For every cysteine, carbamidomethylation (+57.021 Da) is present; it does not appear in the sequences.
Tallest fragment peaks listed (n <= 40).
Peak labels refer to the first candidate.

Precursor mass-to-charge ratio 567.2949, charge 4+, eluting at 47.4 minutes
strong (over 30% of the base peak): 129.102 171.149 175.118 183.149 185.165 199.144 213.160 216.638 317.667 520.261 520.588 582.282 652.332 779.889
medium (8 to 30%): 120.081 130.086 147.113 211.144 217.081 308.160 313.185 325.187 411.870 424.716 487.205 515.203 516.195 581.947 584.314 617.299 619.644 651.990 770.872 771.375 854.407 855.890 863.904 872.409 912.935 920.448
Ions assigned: 171.149 a2, 175.118 y1, 183.149 int(PL-CO), 199.144 b2, 211.144 int(PL), 216.638 y3++, 217.081 int(DT), 313.185 b3, 317.667 y5++, 325.187 int(NPL), 411.870 y11+++, 424.716 y7++, 520.261 y14+++, 581.947 y16+++, 582.282 y16+++ 13C, 617.299 y11++, 619.644 y17+++, 651.990 y18+++, 770.872 y14-H2O++, 771.375 y14-NH3++, 779.889 y14++, 863.904 y16-NH3++, 872.409 y16++, 920.448 y17-NH3++
Sequence: VVNPLGQPIDGRGDVDSDTRR
Assignment confidence: confident
Monoisotopic mass: 2265.1462 Da | Error: +1.9 ppm | Share of listed intensity explained: 63% | Bond coverage: 10 of 20 | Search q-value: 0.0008

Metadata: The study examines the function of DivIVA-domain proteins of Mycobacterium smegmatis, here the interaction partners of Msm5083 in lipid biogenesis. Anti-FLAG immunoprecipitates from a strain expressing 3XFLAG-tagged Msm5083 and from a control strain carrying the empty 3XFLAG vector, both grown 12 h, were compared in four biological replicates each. The digest was prepared with trypsin. The instrument was orbitrap, and the fragmentation method was HCD.